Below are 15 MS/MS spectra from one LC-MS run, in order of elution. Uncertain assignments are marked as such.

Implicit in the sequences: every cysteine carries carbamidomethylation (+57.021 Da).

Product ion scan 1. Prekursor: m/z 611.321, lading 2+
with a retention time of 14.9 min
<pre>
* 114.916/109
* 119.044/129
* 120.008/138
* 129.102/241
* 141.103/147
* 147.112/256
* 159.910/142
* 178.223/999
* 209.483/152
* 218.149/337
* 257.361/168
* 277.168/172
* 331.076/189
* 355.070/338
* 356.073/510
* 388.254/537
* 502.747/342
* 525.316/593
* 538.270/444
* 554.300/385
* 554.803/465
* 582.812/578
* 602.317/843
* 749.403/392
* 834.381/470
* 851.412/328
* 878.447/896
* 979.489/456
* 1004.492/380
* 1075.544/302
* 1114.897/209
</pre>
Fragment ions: none made
Peptide: none found

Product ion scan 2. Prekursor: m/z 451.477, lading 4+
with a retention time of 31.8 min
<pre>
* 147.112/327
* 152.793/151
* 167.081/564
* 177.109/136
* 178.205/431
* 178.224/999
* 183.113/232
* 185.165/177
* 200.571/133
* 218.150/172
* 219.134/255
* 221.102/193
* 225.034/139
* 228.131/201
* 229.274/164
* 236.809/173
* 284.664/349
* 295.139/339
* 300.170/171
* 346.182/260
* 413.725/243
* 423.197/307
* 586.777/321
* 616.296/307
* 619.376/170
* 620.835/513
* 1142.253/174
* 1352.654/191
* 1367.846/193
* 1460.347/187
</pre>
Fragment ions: none made
Peptide: not identified

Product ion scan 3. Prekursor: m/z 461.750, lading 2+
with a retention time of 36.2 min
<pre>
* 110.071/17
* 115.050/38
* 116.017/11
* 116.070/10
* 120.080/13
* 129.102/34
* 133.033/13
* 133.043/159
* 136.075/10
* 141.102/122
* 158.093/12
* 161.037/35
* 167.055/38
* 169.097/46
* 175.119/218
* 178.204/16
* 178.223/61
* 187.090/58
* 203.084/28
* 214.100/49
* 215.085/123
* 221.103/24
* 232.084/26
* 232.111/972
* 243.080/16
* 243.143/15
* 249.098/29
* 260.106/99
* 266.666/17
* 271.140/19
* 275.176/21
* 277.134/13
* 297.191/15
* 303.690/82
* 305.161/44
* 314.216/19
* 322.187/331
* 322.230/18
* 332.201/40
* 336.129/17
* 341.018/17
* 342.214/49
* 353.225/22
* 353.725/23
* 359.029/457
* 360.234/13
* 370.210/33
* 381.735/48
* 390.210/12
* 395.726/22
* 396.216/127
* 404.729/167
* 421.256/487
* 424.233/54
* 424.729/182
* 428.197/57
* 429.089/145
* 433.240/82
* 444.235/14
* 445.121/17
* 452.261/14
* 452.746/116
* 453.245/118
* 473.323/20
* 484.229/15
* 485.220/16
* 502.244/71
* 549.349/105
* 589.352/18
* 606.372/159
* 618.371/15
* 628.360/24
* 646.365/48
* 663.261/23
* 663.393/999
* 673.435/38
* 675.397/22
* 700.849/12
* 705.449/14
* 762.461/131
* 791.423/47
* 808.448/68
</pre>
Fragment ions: none made
Peptide: no peptide assigned

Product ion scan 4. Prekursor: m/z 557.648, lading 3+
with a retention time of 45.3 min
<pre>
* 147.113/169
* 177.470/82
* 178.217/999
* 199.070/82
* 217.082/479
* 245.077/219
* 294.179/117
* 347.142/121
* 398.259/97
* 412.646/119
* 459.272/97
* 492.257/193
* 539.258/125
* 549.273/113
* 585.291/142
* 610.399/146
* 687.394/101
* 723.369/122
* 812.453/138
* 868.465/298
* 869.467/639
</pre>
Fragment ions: none made
Peptide: unassigned

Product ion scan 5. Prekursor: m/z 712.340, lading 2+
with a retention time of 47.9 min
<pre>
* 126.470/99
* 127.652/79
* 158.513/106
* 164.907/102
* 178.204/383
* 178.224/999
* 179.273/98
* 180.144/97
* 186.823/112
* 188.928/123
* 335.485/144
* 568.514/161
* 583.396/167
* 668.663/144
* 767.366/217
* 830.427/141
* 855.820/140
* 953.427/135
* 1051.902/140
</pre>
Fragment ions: none made
Peptide: no reliable match

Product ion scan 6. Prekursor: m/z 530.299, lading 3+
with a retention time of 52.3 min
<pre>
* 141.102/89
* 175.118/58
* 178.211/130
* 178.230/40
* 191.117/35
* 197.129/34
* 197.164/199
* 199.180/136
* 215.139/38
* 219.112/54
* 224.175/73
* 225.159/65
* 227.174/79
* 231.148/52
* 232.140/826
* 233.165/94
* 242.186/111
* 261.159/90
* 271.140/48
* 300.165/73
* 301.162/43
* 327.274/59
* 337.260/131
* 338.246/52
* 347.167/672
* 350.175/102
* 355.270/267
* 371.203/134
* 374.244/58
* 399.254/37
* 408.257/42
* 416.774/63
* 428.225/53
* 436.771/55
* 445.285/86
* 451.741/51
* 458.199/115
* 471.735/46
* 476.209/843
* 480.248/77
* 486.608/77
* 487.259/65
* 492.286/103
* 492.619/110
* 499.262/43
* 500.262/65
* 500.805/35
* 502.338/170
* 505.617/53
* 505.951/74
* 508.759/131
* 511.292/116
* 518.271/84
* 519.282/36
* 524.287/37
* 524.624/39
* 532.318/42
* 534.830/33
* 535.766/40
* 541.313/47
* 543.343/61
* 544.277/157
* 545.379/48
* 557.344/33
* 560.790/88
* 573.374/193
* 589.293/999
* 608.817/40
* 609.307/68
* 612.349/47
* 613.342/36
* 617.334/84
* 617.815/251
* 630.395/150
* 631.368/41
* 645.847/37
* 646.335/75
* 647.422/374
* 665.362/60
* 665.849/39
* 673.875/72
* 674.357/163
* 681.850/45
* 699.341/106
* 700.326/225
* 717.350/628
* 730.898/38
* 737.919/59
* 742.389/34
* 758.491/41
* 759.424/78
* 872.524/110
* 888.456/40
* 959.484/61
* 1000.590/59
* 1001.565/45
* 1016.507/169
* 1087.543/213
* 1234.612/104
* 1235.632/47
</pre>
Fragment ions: none made
Peptide: no confident match

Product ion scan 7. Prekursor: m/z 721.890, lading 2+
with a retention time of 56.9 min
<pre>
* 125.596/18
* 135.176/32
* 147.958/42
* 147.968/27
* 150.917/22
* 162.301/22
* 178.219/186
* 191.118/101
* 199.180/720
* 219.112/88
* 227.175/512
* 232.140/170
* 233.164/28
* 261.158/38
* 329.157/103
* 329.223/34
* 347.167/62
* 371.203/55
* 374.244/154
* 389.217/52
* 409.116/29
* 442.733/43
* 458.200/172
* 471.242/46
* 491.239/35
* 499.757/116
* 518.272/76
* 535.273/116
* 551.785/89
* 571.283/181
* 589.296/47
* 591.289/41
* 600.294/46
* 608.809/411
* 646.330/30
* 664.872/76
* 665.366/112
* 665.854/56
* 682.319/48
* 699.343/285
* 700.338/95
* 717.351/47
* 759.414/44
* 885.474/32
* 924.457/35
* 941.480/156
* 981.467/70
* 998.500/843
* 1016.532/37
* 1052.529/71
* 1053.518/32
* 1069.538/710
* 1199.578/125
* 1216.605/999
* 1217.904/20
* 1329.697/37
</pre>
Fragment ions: none made
Peptide: no confident match

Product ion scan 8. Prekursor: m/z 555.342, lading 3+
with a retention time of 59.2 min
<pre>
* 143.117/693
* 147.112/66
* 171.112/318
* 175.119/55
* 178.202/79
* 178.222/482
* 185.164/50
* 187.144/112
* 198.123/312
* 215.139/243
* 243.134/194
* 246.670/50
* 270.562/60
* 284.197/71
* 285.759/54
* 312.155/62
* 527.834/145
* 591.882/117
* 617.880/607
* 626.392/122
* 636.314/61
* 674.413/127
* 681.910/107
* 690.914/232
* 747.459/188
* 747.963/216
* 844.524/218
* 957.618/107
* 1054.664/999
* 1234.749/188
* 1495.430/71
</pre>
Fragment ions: none made
Peptide: none found

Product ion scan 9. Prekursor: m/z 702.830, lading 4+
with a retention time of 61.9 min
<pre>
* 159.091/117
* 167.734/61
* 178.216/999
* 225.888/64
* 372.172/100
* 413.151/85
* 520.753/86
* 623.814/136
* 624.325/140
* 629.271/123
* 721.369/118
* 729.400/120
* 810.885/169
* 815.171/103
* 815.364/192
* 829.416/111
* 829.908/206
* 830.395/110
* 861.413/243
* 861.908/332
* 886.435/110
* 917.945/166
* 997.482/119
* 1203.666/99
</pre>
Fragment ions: none made
Peptide: none found

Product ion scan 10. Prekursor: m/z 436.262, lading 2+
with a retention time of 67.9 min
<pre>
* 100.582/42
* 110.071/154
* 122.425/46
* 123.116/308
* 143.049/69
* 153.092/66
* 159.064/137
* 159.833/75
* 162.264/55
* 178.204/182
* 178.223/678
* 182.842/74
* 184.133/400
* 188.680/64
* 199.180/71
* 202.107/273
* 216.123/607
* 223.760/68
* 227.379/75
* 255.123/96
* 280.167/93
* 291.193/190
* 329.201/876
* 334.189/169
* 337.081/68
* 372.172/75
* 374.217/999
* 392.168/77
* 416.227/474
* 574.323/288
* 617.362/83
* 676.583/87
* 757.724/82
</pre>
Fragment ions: none made
Peptide: unassigned

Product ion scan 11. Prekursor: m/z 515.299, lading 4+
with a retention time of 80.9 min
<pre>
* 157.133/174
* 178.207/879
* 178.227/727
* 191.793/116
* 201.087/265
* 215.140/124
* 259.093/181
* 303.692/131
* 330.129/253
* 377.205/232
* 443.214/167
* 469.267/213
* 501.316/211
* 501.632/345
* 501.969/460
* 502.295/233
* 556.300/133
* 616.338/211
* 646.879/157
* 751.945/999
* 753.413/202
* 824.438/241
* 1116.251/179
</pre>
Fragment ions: none made
Peptide: unassigned

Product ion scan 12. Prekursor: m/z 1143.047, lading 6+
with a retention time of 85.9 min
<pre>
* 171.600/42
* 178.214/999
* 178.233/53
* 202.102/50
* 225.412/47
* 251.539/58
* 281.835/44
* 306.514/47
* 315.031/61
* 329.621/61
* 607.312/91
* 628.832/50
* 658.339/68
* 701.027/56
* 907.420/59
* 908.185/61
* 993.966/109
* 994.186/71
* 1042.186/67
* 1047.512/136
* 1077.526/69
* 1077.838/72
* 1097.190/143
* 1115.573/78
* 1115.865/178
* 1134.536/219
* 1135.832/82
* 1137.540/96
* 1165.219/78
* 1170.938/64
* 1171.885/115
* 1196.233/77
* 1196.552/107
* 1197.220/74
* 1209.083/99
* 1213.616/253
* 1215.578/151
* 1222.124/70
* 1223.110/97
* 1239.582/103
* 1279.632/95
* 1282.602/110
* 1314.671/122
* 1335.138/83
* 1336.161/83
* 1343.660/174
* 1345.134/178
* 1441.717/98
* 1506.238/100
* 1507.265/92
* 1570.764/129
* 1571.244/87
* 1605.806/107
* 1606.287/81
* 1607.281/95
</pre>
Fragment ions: none made
Peptide: unidentified

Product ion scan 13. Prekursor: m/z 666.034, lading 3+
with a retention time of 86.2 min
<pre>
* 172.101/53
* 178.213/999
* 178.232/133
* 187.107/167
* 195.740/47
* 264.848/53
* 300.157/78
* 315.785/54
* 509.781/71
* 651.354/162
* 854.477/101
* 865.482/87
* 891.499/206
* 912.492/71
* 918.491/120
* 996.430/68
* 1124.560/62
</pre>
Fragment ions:
- y_4+, 651.354
- y_6+ +TL, 865.482
- y_14++, 891.499
- a_2+, 187.107
Peptide: DVPLVHLDEITLFK(+114.04)SR, weak

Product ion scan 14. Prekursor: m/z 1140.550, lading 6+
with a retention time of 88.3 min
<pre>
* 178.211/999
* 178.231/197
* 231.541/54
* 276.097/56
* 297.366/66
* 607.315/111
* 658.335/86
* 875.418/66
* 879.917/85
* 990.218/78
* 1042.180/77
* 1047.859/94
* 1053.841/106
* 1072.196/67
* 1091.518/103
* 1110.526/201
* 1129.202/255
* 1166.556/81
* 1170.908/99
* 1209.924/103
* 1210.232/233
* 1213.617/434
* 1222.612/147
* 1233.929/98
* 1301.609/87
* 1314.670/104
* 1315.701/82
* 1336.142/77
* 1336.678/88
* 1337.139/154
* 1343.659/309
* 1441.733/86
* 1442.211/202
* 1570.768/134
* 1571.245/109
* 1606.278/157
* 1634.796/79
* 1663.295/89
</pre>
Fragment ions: none made
Peptide: not identified

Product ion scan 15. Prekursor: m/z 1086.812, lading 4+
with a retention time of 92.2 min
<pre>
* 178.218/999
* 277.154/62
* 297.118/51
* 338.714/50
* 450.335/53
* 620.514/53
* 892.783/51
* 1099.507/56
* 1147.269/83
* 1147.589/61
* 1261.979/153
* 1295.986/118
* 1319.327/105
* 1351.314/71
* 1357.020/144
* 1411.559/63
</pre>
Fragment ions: none made
Peptide: none found

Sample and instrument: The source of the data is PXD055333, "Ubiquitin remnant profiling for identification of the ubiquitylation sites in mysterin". Sample species: Homo sapiens. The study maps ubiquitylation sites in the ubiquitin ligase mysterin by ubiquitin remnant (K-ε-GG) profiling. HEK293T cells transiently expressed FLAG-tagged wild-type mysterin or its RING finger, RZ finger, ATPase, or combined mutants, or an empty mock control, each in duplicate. Recorded for this sample: strain: HEK293T; material: cells; genotype: mysterin ATPase mutant (K2426A/K2775A) overexpression; extract: K-ε-GG ubiquitin remnant peptide enrichment. Proteolytic enzyme: trypsin. Peptides were fragmented with HCD and the spectra were recorded on Orbitrap Fusion Lumos.